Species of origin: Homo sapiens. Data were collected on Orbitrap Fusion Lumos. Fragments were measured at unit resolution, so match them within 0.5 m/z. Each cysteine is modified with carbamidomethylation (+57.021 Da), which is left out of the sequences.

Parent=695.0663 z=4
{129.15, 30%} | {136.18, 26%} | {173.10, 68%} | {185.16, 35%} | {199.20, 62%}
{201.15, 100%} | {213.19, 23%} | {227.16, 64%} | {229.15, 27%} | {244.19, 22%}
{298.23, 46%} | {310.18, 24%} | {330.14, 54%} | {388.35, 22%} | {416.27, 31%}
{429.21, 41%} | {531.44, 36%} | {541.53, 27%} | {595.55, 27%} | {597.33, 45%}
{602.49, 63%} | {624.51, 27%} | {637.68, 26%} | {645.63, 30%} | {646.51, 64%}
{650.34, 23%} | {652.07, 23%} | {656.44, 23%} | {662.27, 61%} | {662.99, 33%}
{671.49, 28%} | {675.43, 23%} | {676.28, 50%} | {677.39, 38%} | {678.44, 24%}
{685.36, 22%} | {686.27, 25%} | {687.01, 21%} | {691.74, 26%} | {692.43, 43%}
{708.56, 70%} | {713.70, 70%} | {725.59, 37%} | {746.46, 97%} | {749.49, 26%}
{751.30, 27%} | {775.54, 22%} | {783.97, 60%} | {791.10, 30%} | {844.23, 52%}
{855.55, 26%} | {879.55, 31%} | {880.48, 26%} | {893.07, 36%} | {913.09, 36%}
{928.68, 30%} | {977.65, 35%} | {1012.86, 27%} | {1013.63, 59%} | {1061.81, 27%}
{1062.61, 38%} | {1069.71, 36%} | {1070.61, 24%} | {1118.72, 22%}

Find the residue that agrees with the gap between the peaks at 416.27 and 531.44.
For a gap of 115.17, the match is aspartate (D), with residue mass 115.03.

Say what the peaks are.
416.27 [y4], 531.44 [y5 +D], 775.54 [y7 +PF], 388.35 [y7++], 691.74 [y12++], 749.49 [y13++ +D], 1061.81 [y18++], 1118.72 [y19++ +L], 783.97 [y20+++ +I], 201.15 [b2 +AE], 330.14 [b3 +E], 429.21 [b4 +V], 913.09 [y16-H3PO4++], 977.65 [y17-H3PO4++], 1069.71 [y19-H3PO4++], 173.10 [a2], 791.10 [y14-H3PO4++ or b14++], 855.55 [b8 or b15++]

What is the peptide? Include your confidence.
AEEVILAEDET[Phospho]DGEQRHPFDGALR
Assignment confidence: 99%
Competing matches: -

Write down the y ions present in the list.
y4, y5, y7, y12, y13, y18, y19 and y20.

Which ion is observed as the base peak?
m/z 201.15: b2, the first 2 residues (AE), charge 1+.